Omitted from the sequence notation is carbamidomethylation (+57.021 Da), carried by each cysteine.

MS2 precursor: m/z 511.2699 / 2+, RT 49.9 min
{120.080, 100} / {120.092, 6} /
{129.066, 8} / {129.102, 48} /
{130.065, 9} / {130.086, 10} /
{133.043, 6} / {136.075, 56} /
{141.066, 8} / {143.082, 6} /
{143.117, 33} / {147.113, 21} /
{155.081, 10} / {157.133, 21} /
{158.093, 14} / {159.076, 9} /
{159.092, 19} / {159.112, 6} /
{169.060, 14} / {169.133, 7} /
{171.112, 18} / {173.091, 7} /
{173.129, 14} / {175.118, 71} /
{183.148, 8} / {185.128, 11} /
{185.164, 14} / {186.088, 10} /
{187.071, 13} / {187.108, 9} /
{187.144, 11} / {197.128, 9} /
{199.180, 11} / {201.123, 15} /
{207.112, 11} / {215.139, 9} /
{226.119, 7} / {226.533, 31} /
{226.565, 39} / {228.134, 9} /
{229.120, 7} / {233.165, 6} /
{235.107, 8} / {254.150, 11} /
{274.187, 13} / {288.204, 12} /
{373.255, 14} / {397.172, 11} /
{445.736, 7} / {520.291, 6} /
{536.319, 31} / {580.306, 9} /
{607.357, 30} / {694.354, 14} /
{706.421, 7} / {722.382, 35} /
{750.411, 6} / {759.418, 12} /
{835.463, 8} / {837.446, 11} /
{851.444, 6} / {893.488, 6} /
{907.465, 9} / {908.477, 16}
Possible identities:
1) EGLDAYVVR [high]
PTMs: none
Molecular formula: C45H72N12O15
Theoretical neutral mass: 1020.5240 Da
Matched intensity: 31%
Cleavages seen: 7 of 8
Measured neutral mass: 1020.525 Da
Stretches of unproven order: E1-G2
Annotated peaks:
{120.080, 100} = ? / {120.092, 6} = ? /
{129.066, 8} = ? / {129.102, 48} = ? /
{130.065, 9} = ? / {130.086, 10} = ? /
{133.043, 6} = ? / {136.075, 56} = imm. Y /
{141.066, 8} = ? / {143.082, 6} = ? /
{143.117, 33} = ? / {147.113, 21} = ? /
{155.081, 10} = ? / {157.133, 21} = ? /
{158.093, 14} = y1-NH3 / {159.076, 9} = a2 /
{159.092, 19} = ? / {159.112, 6} = ? /
{169.060, 14} = b2-H2O / {169.133, 7} = ? /
{171.112, 18} = ? / {173.091, 7} = ? /
{173.129, 14} = ? / {175.118, 71} = y1 /
{183.148, 8} = ? / {185.128, 11} = ? /
{185.164, 14} = ? / {186.088, 10} = ? /
{187.071, 13} = b2 / {187.108, 9} = ? /
{187.144, 11} = ? / {197.128, 9} = ? /
{199.180, 11} = ? / {201.123, 15} = ? /
{207.112, 11} = ? / {215.139, 9} = ? /
{226.119, 7} = ? / {226.533, 31} = ? /
{226.565, 39} = ? / {228.134, 9} = ? /
{229.120, 7} = ? / {233.165, 6} = ? /
{235.107, 8} = ? / {254.150, 11} = ? /
{274.187, 13} = y2 / {288.204, 12} = ? /
{373.255, 14} = y3 / {397.172, 11} = b4-H2O /
{445.736, 7} = ? / {520.291, 6} = ? /
{536.319, 31} = y4 / {580.306, 9} = ? /
{607.357, 30} = y5 / {694.354, 14} = ? /
{706.421, 7} = ? / {722.382, 35} = y6 /
{750.411, 6} = ? / {759.418, 12} = ? /
{835.463, 8} = y7 / {837.446, 11} = ? /
{851.444, 6} = ? / {893.488, 6} = ? /
{907.465, 9} = ? / {908.477, 16} = ?

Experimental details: Experimental condition: material: tomb wall material. Cleavage enzyme: trypsin. The experiment used Orbitrap Exploris 480 as its mass spectrometer.